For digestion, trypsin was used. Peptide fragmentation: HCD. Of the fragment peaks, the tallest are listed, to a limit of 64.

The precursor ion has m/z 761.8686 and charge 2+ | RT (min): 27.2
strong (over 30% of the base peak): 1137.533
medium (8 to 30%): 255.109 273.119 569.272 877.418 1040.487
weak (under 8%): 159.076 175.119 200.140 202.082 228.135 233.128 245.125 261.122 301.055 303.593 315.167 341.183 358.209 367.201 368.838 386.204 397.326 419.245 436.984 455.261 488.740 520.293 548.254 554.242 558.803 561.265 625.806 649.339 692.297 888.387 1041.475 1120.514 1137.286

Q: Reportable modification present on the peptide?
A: Nope.

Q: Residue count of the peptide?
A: 13 amino acid residues.

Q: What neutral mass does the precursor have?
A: Applying (m/z − 1.00728) × 2 yields 1521.723 Da.

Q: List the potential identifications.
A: ASNLPYNNETMIR, 99%

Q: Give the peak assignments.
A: 175.119 -> y1, 419.245 -> y3, 520.293 -> y4, 649.339 -> y5, 877.418 -> y7, 1040.487 -> y8, 1137.533 -> y9, 569.272 -> y9(2+), 625.806 -> y10(2+), 159.076 -> b2, 273.119 -> b3, 386.204 -> b4, 1120.514 -> y9-NH3, 255.109 -> b3-H2O, 245.125 -> a3, 358.209 -> a4, 200.140 -> int NL-CO, 202.082 -> int SN, 228.135 -> int NL, 233.128 -> int PY-CO, 261.122 -> int PY, 315.167 -> int SNL